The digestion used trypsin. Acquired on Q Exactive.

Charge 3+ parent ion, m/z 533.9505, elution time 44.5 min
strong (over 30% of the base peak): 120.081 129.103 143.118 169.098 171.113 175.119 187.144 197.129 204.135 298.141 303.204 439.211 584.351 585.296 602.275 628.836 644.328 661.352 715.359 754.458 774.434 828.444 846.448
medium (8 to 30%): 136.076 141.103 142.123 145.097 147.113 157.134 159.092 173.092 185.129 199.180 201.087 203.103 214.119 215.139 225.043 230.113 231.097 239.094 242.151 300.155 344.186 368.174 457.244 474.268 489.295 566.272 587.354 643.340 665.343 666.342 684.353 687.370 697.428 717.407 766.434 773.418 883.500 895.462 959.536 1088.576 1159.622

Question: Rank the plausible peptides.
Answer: {"ITEPAEIELDRWK": "99%"}

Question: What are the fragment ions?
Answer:
mz,ion
147.11,y1 +K
489.30,y3 +RW
717.41,y5 +LD
846.45,y6 +E
959.54,y7 +I
1088.58,y8 +E
1159.62,y9 +A
628.84,y10(2+) +P
215.14,b2 +IT
344.19,b3 +E
129.10,y1-H2O
828.44,y6-H2O
684.35,y11-H2O(2+)
197.13,b2-H2O
187.14,a2
298.14,EPA internal
159.09,imm(W)
Likely co-fragmented peptide: MVHAYILIQTEVGK/3 at m/z 534.63, with y2 204.14, y3 303.20, b3 368.17, b4 439.21, b5 602.28, y6 661.35, b6 715.36, y7 774.43